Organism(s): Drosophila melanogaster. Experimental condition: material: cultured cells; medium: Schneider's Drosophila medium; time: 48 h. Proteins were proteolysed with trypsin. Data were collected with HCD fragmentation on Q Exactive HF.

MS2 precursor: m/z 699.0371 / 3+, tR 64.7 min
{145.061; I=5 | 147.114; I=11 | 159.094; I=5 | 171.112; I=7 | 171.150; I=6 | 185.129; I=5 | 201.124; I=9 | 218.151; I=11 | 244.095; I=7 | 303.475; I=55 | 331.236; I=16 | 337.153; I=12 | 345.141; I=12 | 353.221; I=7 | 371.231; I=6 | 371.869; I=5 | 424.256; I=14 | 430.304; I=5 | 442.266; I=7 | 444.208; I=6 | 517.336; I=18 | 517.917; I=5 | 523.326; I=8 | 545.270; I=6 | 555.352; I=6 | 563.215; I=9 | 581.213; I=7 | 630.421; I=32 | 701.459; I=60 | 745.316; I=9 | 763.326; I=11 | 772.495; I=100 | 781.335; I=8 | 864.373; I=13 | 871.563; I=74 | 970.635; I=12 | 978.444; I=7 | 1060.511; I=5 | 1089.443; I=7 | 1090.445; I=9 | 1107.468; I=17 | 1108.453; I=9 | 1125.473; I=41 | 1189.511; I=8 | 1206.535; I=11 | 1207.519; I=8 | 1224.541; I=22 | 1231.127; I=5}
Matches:
1. GSGYSETVTNEVVAALSVLAK: 99%
Chemical formula: C91H151N23O33
Calculated monoisotopic mass: 2094.0845 Da
Matched intensity: 74%
Bond coverage: 12 of 20
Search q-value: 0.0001
Measured neutral mass: 2094.089 Da
Residues whose order the peaks leave open: G1-S2, G3-V8, T9-E11
Assigned peaks: y8 at 772.495, y9 at 871.563, y7 at 701.459, b11 at 1125.473, y6 at 630.421, b12 at 1224.541, y5 at 517.336, b11-H2O at 1107.468, y3 at 331.236, b9-H2O at 864.373, y10 at 970.635, int. TNE at 345.141, y2 at 218.151, b12-H2O at 1206.535, y1 at 147.114, b8-H2O at 763.326, b11-NH3 at 1108.453, b6-H2O at 563.215, y2-NH3 at 201.124, b12-NH3 at 1207.519, b8 at 781.335, int. NE at 244.095, int. VA at 171.112, int. ALSV at 371.231, int. VTNE at 444.208, y4 at 430.304, int. AL at 185.129, b2 at 145.061